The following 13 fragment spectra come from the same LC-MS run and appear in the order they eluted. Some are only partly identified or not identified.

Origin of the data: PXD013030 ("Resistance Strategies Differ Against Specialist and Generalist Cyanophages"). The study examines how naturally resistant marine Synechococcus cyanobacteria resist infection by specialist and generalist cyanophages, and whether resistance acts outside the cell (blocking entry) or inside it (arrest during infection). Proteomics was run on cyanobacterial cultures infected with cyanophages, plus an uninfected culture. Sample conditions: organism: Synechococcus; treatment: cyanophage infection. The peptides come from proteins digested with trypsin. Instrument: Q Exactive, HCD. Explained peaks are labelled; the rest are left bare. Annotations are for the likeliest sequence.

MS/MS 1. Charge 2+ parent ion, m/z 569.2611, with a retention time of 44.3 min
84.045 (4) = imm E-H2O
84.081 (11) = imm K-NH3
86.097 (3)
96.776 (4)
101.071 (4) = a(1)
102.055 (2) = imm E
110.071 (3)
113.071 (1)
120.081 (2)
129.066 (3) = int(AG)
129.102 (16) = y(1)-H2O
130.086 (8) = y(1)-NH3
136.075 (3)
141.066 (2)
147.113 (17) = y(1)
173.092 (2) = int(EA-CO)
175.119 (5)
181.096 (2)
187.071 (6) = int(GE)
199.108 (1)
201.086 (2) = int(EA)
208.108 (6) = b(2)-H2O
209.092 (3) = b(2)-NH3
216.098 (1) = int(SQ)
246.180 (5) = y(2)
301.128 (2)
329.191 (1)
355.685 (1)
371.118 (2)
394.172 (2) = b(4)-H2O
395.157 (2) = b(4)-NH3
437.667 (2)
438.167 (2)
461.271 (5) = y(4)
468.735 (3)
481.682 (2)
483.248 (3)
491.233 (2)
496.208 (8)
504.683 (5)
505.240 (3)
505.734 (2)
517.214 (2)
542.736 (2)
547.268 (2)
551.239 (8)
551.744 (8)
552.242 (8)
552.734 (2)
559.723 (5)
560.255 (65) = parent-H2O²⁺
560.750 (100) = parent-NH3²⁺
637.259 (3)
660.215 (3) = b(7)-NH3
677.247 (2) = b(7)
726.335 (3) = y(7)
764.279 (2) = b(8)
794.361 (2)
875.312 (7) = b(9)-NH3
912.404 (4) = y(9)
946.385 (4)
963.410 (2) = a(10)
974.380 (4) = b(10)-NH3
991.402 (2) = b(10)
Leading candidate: QPGEAGDSQVK, carrying a sodium ion in place of a proton (+21.982 Da) at an undetermined site, 90%

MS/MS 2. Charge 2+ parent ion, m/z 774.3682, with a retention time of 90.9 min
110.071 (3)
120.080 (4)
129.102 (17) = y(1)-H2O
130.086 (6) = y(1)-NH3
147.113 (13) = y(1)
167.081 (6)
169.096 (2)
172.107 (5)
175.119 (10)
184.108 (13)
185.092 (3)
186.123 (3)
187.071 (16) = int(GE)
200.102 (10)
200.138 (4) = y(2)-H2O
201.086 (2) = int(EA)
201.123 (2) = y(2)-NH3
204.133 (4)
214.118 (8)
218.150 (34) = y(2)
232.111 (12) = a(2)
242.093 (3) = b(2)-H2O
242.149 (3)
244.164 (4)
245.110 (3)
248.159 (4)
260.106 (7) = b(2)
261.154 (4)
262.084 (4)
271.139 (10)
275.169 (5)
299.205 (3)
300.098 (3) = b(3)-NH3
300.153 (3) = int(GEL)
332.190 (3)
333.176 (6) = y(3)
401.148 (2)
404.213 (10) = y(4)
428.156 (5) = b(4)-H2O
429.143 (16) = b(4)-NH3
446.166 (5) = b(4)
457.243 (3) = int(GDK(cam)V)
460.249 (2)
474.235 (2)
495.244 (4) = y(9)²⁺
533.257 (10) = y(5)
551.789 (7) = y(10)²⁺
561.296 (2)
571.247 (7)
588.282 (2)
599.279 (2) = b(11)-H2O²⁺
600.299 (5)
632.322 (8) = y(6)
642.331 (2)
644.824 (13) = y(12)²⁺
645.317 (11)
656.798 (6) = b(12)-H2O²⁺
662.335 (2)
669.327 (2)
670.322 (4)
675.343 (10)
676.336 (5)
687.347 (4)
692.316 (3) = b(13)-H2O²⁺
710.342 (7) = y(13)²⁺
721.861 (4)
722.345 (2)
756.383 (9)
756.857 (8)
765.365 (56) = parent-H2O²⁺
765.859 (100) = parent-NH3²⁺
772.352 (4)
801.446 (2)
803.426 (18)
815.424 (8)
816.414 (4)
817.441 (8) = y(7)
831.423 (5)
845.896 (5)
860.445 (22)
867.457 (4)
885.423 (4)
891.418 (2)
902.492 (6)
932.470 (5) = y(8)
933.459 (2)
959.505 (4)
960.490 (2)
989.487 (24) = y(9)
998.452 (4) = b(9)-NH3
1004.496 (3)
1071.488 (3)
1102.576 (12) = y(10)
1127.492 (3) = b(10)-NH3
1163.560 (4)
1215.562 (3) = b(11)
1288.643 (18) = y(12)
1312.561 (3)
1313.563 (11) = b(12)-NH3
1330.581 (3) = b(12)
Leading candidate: QMGELGDK(cam)VEADAK, 75%

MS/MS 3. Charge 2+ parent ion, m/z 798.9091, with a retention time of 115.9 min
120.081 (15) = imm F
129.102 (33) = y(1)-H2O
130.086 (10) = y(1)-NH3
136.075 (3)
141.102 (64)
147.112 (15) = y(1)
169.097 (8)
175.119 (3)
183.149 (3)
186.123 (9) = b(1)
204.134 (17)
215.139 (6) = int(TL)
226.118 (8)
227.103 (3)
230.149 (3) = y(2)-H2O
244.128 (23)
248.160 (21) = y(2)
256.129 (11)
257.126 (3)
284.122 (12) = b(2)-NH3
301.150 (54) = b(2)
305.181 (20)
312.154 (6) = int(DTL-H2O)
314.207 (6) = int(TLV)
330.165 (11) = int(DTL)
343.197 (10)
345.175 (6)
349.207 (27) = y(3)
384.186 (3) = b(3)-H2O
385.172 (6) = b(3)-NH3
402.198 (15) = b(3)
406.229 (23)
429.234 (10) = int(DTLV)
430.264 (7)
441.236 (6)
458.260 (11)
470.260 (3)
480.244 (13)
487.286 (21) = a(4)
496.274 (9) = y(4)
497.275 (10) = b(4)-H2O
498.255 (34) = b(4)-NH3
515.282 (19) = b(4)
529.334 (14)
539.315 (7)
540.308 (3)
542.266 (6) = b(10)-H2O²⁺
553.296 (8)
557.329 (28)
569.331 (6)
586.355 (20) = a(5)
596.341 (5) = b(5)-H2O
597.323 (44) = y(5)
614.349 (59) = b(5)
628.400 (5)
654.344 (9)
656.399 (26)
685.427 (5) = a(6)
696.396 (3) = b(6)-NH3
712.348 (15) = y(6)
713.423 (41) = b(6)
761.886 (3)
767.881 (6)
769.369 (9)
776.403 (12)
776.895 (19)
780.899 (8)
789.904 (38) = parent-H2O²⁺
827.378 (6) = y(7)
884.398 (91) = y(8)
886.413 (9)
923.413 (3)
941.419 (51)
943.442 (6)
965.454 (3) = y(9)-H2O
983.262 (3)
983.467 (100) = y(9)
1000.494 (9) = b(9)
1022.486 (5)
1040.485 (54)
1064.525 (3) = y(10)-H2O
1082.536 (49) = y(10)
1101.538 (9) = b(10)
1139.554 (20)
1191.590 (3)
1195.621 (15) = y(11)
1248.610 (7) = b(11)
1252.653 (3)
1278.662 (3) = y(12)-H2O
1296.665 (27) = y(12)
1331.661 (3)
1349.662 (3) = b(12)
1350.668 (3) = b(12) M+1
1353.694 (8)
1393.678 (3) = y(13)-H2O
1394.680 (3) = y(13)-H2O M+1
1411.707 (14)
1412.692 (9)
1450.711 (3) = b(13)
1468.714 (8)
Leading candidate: (cam)-KDTLVVGDDTFTTK, 70%

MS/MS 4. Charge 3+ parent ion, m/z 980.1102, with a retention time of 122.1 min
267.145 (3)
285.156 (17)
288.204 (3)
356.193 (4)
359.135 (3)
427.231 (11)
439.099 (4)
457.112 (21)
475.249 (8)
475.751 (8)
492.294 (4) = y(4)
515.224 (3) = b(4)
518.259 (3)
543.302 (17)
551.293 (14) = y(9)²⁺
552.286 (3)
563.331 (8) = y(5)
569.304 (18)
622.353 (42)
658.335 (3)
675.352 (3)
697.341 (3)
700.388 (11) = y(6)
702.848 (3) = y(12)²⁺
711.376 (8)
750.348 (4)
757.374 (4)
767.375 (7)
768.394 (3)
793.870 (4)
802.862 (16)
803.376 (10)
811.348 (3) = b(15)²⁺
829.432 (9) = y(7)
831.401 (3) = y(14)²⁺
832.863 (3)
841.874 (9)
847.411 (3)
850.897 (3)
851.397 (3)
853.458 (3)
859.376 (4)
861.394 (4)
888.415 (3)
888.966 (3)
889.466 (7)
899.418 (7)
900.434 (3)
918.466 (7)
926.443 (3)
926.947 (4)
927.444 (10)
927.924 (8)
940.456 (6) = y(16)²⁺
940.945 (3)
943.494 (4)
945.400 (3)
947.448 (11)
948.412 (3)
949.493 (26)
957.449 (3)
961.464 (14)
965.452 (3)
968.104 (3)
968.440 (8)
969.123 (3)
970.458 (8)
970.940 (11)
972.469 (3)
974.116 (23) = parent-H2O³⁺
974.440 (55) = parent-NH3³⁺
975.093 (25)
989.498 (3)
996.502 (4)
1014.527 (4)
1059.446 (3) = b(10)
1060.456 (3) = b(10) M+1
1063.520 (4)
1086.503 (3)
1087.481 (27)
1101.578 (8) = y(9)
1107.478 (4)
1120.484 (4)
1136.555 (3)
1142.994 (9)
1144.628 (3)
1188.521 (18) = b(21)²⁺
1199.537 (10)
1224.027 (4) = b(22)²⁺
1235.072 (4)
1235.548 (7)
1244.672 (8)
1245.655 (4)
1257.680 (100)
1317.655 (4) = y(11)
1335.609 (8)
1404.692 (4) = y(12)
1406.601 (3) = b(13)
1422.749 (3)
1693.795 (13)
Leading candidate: QDRDSGAEAEFAEQSSESK(cam)EHAGLFR, 40%

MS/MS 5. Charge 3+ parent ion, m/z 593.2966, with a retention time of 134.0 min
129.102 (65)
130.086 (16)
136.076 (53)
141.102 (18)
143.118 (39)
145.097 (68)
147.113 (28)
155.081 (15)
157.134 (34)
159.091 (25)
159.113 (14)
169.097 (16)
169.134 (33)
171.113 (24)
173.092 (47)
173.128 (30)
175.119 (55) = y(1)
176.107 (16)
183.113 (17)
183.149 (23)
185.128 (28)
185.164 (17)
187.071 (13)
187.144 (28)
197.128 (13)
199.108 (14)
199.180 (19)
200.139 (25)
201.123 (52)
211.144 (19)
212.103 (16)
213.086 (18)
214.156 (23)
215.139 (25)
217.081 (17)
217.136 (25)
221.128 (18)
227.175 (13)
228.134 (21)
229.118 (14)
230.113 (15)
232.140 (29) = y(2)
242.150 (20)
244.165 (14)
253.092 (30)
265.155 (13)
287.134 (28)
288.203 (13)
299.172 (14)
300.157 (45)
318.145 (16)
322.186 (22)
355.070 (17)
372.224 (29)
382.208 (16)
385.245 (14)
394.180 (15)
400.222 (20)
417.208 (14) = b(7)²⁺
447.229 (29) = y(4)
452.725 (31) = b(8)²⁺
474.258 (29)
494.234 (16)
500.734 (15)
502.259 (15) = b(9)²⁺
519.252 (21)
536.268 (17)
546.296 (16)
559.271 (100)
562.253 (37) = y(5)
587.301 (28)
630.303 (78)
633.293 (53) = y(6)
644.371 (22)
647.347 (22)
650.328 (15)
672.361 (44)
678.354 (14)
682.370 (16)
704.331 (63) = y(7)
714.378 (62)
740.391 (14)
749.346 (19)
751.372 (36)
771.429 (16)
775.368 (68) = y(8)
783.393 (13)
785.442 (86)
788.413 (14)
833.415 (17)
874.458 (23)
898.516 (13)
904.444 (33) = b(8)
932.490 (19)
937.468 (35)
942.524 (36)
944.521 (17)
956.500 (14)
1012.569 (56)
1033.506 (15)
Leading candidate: M(ox)KTP(ox)LTEAVAAADSQGR, 70%

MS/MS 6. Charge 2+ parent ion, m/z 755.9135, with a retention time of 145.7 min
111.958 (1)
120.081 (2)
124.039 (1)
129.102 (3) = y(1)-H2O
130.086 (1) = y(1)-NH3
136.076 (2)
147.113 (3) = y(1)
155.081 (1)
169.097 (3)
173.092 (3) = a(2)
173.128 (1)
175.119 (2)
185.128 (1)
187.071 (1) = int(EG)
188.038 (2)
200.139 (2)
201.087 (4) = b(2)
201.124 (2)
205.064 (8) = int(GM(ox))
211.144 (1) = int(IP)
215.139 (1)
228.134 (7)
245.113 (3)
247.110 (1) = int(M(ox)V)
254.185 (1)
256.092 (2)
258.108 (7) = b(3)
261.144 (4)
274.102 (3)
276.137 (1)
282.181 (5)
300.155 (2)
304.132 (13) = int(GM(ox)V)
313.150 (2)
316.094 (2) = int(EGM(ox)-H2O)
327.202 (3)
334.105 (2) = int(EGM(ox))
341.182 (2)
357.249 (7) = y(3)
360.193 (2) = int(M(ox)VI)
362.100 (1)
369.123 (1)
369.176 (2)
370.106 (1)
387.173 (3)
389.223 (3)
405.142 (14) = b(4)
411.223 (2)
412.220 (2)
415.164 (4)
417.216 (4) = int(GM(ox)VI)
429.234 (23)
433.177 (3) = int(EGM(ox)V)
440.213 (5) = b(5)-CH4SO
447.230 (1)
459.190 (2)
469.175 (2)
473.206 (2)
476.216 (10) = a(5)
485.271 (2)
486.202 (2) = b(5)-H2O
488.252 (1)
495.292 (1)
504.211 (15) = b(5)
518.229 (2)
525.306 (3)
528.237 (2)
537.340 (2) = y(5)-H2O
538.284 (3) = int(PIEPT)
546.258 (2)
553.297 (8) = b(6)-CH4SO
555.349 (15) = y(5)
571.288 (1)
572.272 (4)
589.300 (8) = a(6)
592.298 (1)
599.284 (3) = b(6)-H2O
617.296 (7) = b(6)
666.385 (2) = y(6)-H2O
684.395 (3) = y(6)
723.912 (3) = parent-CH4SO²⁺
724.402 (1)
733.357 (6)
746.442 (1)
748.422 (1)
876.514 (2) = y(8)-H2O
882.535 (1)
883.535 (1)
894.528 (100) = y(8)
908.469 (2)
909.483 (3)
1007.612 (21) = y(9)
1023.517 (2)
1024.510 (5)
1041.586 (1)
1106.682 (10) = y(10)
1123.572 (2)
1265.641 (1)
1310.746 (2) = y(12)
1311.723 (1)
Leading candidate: AEGM(ox)VIPIEPTPLK, 99%

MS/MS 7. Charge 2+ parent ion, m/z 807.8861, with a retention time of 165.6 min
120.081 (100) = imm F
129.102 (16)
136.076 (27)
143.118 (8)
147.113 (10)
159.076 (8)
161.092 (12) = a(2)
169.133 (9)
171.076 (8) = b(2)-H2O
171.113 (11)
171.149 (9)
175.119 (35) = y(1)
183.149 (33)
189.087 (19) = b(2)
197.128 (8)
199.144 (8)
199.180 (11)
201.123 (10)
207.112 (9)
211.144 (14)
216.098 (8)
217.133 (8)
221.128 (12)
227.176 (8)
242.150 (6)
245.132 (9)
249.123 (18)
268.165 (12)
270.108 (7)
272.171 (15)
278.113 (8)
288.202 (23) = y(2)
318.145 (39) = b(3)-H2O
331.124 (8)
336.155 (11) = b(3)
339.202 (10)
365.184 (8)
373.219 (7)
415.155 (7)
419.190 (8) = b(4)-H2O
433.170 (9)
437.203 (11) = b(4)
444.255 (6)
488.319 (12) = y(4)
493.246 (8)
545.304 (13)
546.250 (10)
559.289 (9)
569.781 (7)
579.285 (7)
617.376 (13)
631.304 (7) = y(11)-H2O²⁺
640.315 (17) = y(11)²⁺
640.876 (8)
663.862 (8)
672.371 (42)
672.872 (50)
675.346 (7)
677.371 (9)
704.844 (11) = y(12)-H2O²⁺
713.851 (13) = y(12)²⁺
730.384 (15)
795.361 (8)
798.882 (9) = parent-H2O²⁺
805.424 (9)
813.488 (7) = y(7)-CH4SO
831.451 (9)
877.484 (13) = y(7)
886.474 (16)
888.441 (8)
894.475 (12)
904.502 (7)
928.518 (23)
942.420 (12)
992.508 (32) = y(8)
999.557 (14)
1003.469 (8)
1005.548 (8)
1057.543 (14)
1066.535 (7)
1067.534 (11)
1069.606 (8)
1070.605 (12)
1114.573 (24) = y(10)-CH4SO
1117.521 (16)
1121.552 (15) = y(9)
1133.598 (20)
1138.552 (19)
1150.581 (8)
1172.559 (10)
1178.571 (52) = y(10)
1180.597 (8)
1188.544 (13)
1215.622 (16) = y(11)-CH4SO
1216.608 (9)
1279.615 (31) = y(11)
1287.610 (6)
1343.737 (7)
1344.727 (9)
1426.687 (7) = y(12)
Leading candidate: TSFTGEDM(ox)LT(fo)TVLR, 80%; else TSFTGEDM(ox)LTT(fo)VLR, 5%
Localization is not certain.

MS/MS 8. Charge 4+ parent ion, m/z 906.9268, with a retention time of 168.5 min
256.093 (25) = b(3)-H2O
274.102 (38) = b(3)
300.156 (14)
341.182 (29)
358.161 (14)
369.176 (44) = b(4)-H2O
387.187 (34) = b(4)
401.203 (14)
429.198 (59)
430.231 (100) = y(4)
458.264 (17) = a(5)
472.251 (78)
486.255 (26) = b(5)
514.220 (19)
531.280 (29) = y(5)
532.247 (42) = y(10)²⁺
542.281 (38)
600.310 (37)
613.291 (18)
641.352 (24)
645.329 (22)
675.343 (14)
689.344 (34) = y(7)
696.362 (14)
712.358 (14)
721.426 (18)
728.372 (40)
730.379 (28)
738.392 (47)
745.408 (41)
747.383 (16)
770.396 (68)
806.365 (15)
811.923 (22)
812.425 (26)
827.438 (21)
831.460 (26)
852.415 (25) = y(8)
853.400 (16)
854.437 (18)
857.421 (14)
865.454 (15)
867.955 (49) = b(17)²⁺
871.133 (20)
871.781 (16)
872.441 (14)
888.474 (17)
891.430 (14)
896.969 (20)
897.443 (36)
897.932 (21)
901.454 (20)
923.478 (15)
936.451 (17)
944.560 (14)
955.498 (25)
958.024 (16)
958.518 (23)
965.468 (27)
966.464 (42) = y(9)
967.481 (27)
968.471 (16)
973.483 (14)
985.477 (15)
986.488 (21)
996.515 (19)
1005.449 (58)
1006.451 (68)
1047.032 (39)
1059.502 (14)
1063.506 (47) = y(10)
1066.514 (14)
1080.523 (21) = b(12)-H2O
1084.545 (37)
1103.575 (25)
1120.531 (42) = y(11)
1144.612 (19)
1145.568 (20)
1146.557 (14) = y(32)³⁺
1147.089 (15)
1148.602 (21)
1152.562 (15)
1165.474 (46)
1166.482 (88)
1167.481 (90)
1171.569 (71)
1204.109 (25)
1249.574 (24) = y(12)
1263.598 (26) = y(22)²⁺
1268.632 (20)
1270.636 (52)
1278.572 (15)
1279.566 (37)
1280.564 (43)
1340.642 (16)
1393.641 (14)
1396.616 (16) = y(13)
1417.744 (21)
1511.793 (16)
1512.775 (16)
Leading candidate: ADSLVN(deam)GAAQAVYTKFPYTTQM(ox)EGPNYSATPEGK selected as M+1, 40%; else ADSLVNGAAQ(deam)AVYTKFPYTTQM(ox)EGPNYSATPEGK selected as M+1, 30%; else ADSLVNGAAQAVYTKFPYTTQM(ox)EGPNYSATPEGK selected as M+2, 10%; else ADSLVNGAAQAVYTKFPYTTQ(deam)M(ox)EGPNYSATPEGK selected as M+1, 10%
Either deamidation, or the instrument picked a heavier isotope.

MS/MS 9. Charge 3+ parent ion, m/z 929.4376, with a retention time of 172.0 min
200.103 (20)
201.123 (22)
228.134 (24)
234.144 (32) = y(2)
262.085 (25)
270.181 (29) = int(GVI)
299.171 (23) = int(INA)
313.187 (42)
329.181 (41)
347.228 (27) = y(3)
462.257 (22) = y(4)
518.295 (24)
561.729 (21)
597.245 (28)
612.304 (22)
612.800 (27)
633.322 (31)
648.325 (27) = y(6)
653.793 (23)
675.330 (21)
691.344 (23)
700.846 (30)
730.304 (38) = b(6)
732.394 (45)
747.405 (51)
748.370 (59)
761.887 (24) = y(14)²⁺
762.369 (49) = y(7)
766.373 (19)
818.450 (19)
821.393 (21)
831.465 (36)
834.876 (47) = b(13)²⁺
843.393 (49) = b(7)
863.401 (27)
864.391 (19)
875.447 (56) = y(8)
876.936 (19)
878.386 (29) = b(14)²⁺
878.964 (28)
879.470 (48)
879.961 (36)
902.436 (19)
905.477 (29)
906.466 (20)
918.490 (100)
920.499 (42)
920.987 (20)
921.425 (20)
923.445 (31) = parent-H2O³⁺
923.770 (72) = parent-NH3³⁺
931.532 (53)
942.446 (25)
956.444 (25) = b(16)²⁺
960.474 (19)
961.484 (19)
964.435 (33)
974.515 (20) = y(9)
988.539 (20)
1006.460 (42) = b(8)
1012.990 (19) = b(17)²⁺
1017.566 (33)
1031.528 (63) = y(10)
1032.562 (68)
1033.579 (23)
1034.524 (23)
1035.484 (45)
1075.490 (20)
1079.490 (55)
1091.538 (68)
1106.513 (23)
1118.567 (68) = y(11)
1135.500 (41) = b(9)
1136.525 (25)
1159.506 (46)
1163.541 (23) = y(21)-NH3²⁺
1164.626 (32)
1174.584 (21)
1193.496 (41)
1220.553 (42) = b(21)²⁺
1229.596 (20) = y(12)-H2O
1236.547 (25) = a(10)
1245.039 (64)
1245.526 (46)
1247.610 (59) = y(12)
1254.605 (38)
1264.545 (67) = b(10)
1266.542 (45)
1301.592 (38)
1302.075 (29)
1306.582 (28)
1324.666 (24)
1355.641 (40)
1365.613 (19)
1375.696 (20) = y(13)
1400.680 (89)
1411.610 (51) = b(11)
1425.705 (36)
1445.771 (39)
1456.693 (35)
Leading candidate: TRE(cam)GNDLYEEFKESGVINADDLSK, 25%; else TREGND(cam)LYEEFKESGVINADDLSK, 20%; else (cam)-TREGNDLYEEFKESGVINADDLSK, 10%
Localization is not certain.

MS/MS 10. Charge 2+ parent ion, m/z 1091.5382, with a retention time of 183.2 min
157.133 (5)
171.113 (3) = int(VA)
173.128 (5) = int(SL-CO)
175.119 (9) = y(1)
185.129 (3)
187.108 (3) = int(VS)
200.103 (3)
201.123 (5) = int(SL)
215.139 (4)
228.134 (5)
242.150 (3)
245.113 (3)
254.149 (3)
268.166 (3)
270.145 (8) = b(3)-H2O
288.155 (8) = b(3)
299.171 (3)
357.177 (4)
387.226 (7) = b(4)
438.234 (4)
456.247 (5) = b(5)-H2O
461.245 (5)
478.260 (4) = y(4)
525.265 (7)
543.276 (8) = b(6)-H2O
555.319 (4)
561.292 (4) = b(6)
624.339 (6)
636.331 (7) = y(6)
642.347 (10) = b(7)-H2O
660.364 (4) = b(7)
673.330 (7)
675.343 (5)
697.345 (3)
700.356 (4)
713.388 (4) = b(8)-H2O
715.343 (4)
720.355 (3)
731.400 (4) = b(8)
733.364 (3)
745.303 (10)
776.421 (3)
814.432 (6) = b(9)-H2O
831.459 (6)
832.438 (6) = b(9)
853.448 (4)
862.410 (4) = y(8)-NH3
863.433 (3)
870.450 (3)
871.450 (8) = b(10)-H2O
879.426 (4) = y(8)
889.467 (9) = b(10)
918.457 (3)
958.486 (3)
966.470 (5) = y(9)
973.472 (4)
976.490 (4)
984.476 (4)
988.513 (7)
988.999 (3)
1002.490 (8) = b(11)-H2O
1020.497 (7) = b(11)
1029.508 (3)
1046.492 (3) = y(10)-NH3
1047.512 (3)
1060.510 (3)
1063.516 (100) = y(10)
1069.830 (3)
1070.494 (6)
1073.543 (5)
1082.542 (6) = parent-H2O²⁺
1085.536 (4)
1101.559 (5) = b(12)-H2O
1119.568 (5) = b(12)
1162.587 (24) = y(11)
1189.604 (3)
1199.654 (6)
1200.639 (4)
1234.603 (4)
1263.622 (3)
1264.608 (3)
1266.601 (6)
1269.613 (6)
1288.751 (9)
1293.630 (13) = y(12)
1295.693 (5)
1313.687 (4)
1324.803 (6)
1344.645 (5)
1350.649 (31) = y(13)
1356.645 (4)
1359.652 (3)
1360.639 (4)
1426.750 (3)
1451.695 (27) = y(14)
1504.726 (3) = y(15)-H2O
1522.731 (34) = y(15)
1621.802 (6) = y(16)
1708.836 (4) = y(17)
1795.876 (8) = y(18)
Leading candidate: SSLVSSVATGMVPSGWSATTTR, 99%

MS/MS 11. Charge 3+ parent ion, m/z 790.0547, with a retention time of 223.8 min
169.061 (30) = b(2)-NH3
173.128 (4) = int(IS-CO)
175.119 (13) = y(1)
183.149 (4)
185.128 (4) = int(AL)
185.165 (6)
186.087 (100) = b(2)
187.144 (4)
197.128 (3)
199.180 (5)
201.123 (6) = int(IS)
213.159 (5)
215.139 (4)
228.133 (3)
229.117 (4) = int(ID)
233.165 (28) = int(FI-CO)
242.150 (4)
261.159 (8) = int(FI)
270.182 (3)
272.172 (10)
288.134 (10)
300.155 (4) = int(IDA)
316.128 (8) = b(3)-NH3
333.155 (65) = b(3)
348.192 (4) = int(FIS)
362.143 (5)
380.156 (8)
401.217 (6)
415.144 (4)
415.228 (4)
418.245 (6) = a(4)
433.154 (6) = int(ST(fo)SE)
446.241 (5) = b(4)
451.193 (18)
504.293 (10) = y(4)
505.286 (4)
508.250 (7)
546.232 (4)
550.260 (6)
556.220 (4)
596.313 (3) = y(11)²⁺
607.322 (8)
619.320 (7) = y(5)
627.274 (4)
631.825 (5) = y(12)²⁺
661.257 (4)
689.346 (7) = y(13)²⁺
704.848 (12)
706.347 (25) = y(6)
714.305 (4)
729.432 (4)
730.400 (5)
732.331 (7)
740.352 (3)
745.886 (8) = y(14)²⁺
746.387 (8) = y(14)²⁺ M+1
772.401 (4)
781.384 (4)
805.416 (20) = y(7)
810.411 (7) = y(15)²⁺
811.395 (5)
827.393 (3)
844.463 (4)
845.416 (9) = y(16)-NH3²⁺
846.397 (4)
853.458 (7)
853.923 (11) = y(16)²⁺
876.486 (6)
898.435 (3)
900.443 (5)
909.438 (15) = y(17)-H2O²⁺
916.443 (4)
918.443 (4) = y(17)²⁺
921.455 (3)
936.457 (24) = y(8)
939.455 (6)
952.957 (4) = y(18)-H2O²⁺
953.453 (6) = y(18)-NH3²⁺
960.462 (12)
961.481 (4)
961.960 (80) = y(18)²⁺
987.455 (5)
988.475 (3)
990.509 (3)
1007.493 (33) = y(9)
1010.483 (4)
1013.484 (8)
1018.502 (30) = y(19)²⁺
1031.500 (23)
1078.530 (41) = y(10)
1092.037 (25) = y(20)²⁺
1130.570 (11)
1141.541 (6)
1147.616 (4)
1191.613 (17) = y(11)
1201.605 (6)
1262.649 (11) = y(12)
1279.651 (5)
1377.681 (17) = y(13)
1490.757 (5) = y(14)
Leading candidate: GQFIST(fo)SEIDALAAMVSDSNKR, 70%; else GQFIS(fo)TSEIDALAAMVSDSNKR, 10%; else GQFISTS(fo)EIDALAAMVSDSNKR, 5%
Localization is not certain.

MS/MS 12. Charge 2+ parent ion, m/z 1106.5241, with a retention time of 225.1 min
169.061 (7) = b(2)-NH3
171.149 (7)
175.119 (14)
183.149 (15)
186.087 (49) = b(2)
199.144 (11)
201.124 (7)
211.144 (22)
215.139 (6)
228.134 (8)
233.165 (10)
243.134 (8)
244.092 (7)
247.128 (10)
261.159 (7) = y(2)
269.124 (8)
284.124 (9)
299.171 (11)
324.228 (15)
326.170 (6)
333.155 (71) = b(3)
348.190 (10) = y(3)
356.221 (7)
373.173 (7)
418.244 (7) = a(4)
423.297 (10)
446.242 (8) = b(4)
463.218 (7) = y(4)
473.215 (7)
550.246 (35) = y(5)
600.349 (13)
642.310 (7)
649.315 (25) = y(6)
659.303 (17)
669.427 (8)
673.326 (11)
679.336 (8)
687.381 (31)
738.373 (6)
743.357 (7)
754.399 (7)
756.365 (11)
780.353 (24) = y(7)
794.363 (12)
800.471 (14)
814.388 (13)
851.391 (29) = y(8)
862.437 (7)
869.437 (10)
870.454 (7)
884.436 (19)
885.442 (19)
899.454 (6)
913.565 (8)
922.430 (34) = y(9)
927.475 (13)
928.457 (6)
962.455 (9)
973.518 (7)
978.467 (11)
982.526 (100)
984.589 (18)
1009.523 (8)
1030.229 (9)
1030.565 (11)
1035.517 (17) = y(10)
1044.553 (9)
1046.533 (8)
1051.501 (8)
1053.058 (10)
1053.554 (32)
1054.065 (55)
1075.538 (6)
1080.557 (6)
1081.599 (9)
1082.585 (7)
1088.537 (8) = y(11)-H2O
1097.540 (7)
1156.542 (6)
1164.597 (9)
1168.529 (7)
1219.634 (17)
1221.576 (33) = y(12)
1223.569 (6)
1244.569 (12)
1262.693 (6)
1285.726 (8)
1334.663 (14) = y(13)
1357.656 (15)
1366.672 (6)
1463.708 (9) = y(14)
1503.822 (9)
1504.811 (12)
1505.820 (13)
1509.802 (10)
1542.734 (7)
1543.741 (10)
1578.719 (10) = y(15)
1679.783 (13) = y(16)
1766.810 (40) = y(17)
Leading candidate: GQFISTS(fo)EIDALAAMVSDSNK, 80%; else GQFIST(fo)SEIDALAAMVSDSNK, 5%
Localization is not certain.

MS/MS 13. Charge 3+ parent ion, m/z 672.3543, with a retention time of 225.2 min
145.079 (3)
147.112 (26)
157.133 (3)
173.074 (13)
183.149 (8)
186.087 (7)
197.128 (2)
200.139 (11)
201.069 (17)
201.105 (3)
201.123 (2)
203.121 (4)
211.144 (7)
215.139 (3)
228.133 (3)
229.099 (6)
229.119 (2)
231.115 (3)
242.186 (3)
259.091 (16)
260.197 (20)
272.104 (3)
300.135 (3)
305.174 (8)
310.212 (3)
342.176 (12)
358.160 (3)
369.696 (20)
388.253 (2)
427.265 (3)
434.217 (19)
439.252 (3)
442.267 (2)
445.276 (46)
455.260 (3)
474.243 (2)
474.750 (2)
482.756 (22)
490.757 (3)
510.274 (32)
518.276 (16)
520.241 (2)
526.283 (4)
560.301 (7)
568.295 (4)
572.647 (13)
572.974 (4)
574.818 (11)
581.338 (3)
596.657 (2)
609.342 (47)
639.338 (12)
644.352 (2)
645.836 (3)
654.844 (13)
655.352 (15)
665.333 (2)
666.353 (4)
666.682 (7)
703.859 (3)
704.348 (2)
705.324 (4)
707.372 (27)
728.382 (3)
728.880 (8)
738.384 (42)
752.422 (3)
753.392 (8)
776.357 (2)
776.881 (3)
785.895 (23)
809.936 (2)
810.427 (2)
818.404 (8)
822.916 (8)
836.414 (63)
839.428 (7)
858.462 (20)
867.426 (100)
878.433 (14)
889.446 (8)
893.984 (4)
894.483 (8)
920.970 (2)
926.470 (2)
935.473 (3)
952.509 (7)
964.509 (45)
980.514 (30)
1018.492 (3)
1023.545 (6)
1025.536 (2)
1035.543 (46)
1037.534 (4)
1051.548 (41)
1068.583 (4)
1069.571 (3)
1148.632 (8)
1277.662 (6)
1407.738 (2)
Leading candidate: no confident match